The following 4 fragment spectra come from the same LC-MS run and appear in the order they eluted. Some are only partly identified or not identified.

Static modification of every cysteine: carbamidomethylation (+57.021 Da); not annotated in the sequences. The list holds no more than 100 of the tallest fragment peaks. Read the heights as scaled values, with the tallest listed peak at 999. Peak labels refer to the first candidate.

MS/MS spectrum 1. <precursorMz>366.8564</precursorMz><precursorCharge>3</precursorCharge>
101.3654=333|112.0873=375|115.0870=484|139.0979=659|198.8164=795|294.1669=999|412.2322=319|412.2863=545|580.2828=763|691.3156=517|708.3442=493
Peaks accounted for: 112.0873: R-NH3 immonium | 294.1669: b2 | 580.2828: y4 | 691.3156: y5-NH3 | 708.3442: y5
Sequence: RHPQYNQR, probability 90%
Mods: none | Molecular formula: C46H71N19O13 | Theoretical neutral mass: 1097.5479 Da | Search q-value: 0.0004 | Neutral mass: 1097.547 Da

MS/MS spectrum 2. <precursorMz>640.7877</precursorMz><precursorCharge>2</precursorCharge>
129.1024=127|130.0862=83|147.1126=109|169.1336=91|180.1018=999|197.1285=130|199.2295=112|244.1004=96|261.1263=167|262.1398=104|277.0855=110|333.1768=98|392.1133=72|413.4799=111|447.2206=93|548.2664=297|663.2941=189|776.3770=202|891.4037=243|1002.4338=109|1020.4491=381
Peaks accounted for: 129.1024: y1-H2O | 130.0862: y1-NH3 | 147.1126: y1 | 197.1285: b2-CH4SO | 261.1263: b2 | 262.1398: y2 | 277.0855: int(M[+15.9949]E) | 333.1768: y3 | 392.1133: int(M[+15.9949]ED) | 447.2206: y4 | 548.2664: y5 | 663.2941: y6 | 776.3770: y7 | 891.4037: y8 | 1002.4338: y9-H2O | 1020.4491: y9
Sequence: IM[+15.9949]EDLDTNADK, probability 99%
Mods: oxidation on M2 | Molecular formula: C51H85N13O23S | Theoretical neutral mass: 1279.5602 Da | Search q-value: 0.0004 | Neutral mass: 1279.561 Da

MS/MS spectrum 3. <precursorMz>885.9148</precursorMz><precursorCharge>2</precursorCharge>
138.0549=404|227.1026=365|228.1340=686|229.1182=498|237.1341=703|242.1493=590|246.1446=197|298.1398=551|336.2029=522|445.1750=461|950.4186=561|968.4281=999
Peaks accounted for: 227.1026: int(EP) | 228.1340: y2-H2O | 229.1182: y2-NH3 | 237.1341: b2 | 242.1493: int(LQ) | 246.1446: y2 | 298.1398: int(PEA) | 336.2029: b3 | 445.1750: int(PEAM[+15.9949]) | 950.4186: b9-H2O | 968.4281: b9
Sequence: VHVSEEGTEPEAM[+15.9949]LQV, probability 80% or VHVSEEGTEP[+15.9949]EAMLQV, probability 5%
Too few site-determining ions to place the modification firmly.
Neutral mass: 1769.815 Da

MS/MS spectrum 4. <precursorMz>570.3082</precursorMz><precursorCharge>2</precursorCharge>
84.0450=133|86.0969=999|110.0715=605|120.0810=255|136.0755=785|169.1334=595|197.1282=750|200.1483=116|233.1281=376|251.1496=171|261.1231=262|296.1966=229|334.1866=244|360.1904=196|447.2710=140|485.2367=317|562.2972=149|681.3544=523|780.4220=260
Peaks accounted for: 86.0969: L/I immonium | 110.0715: H immonium | 136.0755: Y immonium | 169.1334: int(PV-CO) | 197.1282: int(PV) | 233.1281: a2 | 251.1496: int(HL) | 261.1231: b2 | 296.1966: int(PVV) | 334.1866: int(PVH) | 360.1904: b3 | 447.2710: int(PVHL) | 485.2367: y4 | 562.2972: int(PVHLD) | 681.3544: y6 | 780.4220: y7
Sequence: YPVVPVHLDT, probability 85%
Mods: none | Molecular formula: C54H82N12O15 | Theoretical neutral mass: 1138.6023 Da | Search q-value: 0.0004 | Neutral mass: 1138.602 Da

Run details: Sample species: Homo sapiens. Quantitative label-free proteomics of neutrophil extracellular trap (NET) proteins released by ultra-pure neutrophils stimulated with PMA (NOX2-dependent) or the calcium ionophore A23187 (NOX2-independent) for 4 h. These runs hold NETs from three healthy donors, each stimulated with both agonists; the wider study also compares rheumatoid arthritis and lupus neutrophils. Sample details: material: neutrophil extracellular trap proteins (nuclease-released); treatment: A23187 (calcium ionophore); dose: 3.8 µM; time: 4 h stimulation; medium: RPMI 1640 with 2% human AB serum. The protease used was trypsin. Instrument of acquisition: Q Exactive.